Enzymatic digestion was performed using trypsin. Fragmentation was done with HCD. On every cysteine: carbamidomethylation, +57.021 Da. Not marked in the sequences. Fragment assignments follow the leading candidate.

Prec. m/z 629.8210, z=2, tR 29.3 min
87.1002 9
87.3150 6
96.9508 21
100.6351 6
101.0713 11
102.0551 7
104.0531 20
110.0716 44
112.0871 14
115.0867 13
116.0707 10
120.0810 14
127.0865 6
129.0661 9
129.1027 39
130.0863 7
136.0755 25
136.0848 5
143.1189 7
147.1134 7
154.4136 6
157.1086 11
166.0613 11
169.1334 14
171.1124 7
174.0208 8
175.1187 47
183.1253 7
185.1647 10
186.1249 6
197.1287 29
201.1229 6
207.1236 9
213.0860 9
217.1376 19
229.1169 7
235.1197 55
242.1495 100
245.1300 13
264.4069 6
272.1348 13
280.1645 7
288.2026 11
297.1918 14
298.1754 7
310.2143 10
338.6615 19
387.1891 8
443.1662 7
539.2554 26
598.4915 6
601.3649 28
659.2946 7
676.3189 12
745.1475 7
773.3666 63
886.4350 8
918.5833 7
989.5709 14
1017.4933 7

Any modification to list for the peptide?
No, none to report.

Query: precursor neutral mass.
Neutral mass = 2 × (m/z − 1.00728) = 1257.627 Da.

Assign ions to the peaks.
ion	m/z
y1 +R	175.1187
y4 +YNS	539.2554
y5 +H	676.3189
y5++	338.6615
y6 +P	773.3666
y6++	387.1891
y8 +ML	1017.4933
b2 +GA	129.0661
b3 +L	242.1495
y1-H2O	157.1086
y5-NH3	659.2946
a2	101.0713
int. PH-CO	207.1236
int. LM-CO	217.1376
int. PH	235.1197
int. LM	245.1300
M immonium	104.0531
H immonium	110.0716
R-NH3 immonium	112.0871
Y immonium	136.0755

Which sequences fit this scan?
GALMLPHYNSR [99%]